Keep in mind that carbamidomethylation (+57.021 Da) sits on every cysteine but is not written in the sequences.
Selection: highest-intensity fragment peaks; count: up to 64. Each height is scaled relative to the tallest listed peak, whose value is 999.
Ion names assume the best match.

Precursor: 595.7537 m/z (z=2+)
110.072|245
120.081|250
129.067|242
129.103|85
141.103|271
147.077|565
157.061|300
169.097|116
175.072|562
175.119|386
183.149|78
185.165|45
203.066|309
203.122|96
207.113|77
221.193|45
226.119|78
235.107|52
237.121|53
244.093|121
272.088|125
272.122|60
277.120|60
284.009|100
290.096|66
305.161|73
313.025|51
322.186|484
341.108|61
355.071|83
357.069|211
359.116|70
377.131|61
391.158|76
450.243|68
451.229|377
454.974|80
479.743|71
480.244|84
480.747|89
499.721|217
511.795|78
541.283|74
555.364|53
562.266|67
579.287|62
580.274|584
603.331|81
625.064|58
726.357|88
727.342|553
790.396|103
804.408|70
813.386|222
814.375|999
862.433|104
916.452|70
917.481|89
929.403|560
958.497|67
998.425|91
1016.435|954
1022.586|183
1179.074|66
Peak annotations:
  814.375 y6
  1016.435 y8
  580.274 y4
  147.077 a2
  175.072 b2
  929.403 y7
  727.342 y5
  322.186 y2
  175.119 y1
  451.229 y3
  203.066 internal-SD
  157.061 b2-H2O
  120.081 imm F
  244.093 b3-H2O
  998.425 y8-H2O
  207.113 internal-SF-CO
  305.161 y2-NH3
  359.116 b4-H2O
  562.266 y4-H2O
  377.131 b4
  277.120 internal-FE
  235.107 internal-SF
Sequence: SSSDSFEQ[Deamidated]FR
Assignment confidence: 99%
Modified residues: deamidation on Q8
Elemental formula: C50H71N13O21
Error: +3.4 ppm
Explained intensity: 64%
Bonds covered: 8 of 9
Organism: Homo sapiens

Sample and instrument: Origin (species): Homo sapiens. Proteolysis was carried out with trypsin. The method of fragmentation was HCD.